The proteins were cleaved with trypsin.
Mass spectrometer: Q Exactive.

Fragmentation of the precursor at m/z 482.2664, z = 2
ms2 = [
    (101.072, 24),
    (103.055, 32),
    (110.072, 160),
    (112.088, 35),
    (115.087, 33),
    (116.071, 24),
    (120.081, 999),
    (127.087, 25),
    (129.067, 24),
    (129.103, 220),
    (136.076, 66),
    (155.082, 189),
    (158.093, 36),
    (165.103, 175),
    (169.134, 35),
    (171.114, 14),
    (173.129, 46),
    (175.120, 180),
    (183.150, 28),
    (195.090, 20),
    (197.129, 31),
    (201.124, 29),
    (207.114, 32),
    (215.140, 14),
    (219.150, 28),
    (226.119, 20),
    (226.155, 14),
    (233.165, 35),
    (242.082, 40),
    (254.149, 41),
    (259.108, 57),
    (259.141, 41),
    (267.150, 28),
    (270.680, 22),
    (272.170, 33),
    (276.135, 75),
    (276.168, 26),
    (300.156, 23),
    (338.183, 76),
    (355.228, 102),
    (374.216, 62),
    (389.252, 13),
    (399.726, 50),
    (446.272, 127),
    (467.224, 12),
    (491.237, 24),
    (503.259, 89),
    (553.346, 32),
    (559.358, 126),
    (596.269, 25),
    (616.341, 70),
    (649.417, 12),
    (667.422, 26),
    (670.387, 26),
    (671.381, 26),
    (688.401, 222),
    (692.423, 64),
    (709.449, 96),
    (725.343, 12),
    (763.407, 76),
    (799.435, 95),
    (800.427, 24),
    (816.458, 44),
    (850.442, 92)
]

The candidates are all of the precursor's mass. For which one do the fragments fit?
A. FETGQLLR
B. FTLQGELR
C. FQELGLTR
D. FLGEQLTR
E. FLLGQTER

Answer C: FQELGLTR. Matching b and y ions: 2 for A, 2 for B, 8 for C, 4 for D and 2 for E.

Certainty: near certain, 99%
Fragment ions: 175.120 [y1], 276.168 [y2], 389.252 [y3], 446.272 [y4], 559.358 [y5], 688.401 [y6], 816.458 [y7], 276.135 [b2], 158.093 [y1-17], 259.141 [y2-17], 670.387 [y6-18], 671.381 [y6-17], 799.435 [y7-17], 399.726 [y7-18^2+], 259.108 [b2-17], 171.114 [int. LG], 197.129 [int. LT-18], 215.140 [int. LT], 300.156 [int. ELG], 101.072 [Imm-Q], 112.088 [Imm-R-17], 120.081 [Imm-F]